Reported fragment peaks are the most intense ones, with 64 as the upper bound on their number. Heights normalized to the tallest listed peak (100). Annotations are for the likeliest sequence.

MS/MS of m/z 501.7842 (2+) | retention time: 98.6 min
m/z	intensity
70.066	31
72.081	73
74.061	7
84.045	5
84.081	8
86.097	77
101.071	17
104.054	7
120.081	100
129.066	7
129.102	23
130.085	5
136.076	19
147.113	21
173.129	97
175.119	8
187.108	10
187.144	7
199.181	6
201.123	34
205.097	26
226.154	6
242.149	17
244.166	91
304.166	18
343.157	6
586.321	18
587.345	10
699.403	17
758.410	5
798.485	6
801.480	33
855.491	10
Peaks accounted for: y1 147.113 | y2 244.166 | y5 586.321 | y6 699.403 | y8 855.491 | b2 205.097 | b3 304.166 | y1-H2O 129.102 | y1-NH3 130.085 | y2-H2O 226.154 | int IQ 242.149 | immonium P 70.066 | immonium V 72.081 | immonium Q-NH3 84.045 | immonium K-NH3 84.081 | immonium L/I 86.097 | immonium Q 101.071 | immonium F 120.081
Best match: FGVIQVDPK (secure)
Modified residues: none | Calculated monoisotopic mass: 1001.5546 Da | Precursor error: -0.7 ppm | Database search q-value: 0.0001 | Neutral mass: 1001.554 Da

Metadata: Sample conditions: organism: Thalassiosira pseudonana; strain: CCMP1335; material: whole cells; treatment: zinc added (no cobalt); time: log phase; medium: EDTA-buffered trace metal seawater medium. Peptides were generated by digestion with trypsin. Note that the instrument was Q Exactive.